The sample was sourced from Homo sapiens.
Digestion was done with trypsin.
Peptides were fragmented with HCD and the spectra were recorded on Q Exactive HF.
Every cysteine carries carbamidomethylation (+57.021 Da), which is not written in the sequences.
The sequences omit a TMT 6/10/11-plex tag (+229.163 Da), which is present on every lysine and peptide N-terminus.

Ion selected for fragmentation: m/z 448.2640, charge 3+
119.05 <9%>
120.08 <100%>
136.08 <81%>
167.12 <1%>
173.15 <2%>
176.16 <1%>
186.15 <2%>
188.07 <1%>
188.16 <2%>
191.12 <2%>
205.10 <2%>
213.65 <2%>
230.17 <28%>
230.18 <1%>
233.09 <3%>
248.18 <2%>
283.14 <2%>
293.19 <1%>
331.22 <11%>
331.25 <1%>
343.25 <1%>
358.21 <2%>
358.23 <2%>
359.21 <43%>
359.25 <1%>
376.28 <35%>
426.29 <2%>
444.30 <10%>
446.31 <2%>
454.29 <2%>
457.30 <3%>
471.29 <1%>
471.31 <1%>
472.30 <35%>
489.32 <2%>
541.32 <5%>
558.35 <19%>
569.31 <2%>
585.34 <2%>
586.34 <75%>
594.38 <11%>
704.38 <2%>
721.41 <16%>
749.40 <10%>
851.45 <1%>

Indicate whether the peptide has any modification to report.
No, none to report.

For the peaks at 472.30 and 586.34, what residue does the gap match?
Delta = 114.04; match: asparagine (N) (residue mass 114.04).

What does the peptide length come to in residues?
It contains 7 residues.

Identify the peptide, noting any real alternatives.
ELNYFAK [90%]

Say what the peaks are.
120.08,F immonium
136.08,Y immonium
586.34,b3
359.21,b1
472.30,b2
376.28,y1
230.17,cleaved tag
558.35,a3
721.41,a4
594.38,y3
331.22,a1
444.30,a2
749.40,b4
454.29,b2-H2O
569.31,b3-NH3
359.25,y1-NH3

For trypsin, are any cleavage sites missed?
Count: 0.